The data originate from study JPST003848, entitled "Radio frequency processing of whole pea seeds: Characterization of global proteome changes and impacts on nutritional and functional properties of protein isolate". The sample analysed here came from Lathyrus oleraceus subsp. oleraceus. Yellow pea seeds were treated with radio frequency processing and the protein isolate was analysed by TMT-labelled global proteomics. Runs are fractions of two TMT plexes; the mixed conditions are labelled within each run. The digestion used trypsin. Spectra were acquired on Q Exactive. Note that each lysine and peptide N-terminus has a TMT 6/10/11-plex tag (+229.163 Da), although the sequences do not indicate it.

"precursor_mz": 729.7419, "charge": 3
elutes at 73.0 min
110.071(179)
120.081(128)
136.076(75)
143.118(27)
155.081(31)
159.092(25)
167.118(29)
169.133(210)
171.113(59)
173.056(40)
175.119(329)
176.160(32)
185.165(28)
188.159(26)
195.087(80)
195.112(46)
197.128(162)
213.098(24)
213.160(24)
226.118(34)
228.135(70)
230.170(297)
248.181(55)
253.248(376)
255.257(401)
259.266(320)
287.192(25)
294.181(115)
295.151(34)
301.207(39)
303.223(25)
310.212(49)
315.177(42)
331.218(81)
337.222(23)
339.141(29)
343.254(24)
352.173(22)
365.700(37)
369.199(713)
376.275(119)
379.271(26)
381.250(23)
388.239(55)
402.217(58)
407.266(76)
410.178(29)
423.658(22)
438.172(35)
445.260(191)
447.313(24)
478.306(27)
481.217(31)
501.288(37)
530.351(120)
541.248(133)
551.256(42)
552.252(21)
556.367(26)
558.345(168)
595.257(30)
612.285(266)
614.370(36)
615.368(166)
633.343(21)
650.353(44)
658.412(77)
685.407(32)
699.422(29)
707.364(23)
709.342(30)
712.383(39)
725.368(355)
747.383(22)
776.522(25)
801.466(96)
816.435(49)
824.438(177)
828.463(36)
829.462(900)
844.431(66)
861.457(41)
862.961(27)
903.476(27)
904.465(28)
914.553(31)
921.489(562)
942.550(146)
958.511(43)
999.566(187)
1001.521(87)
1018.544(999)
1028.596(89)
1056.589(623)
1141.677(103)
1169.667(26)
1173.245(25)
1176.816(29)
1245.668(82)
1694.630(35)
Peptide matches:
  TGGLGDVLGGLPPVLAGN[Deamidated]GHR - confident
Modifications: deamidation on N18; Formula: C93[13C]4H160N27[15N]O29; Matched intensity: 74%; Measured neutral mass: 2186.204 Da
Peak assignments: y10 (1018.544), b7 (829.462), y3 (369.199), b10 (1056.589), y9 (921.489), y7 (725.368), y1 (175.119), tag ion (230.170), y6 (612.285), internal PV-CO (169.133), b3 (445.260), b9 (999.566), immonium H (110.071), y8 (824.438), b4 (558.345), b5 (615.368), internal PV (197.128), b8 (942.550), y5 (541.248), a4 (530.351), internal PPV (294.181), a11 (1141.677), a7 (801.466), a10 (1028.596), y10-NH3 (1001.521), y13 (1245.668), b1 (331.218), internal GH (195.087), internal LPPV (407.266), internal GGL (228.135), internal GL (171.113), b2 (388.239), internal PVL (310.212), internal PP (195.112), internal GD (173.056), b6-H2O (712.383), y2-NH3 (295.151), a8 (914.553), y6-NH3 (595.257), internal PP-CO (167.118), internal VL-CO (185.165), y9-NH3 (904.465), internal GL-CO (143.118), internal PPVLA (478.306), b11 (1169.667), a1 (303.223), internal VL (213.160), internal PVLA (381.250), y3-NH3 (352.173)